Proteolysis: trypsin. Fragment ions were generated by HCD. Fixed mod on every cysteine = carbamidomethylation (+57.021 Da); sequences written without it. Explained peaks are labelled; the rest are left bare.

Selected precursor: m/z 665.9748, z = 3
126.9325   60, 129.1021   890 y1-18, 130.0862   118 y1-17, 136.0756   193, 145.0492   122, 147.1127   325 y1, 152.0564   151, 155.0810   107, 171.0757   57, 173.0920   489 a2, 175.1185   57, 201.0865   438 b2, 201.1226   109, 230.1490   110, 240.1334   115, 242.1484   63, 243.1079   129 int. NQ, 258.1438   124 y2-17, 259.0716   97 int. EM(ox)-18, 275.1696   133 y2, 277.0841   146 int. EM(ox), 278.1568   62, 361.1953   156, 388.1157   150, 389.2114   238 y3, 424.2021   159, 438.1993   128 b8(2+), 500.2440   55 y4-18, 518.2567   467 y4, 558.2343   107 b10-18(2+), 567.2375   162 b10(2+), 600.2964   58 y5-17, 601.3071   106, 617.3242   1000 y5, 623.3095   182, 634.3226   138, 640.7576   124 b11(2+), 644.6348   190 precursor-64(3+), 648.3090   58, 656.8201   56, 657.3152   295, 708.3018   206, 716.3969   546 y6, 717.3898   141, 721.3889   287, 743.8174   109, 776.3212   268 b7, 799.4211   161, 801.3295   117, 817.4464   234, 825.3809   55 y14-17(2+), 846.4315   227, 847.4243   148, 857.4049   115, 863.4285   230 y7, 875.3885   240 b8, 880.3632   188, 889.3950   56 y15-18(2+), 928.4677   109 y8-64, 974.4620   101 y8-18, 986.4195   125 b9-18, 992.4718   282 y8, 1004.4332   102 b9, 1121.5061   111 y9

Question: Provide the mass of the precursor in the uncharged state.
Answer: 1994.903 Da, i.e. (m/z − 1.00728) × 3.

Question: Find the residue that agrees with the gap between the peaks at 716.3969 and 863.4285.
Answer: For a gap of 147.0316, the match is methionine (M) with oxidation, with residue mass 147.0354.

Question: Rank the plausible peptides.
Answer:
1. AEEM(ox)KGNVEEM(ox)VVENQK (secure)

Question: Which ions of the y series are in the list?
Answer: y1, y2, y3, y4, y5, y6, y7, y8 and y9.

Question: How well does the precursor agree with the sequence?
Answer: The calculated value is m/z 665.9714, and the resulting error is +5.0 ppm.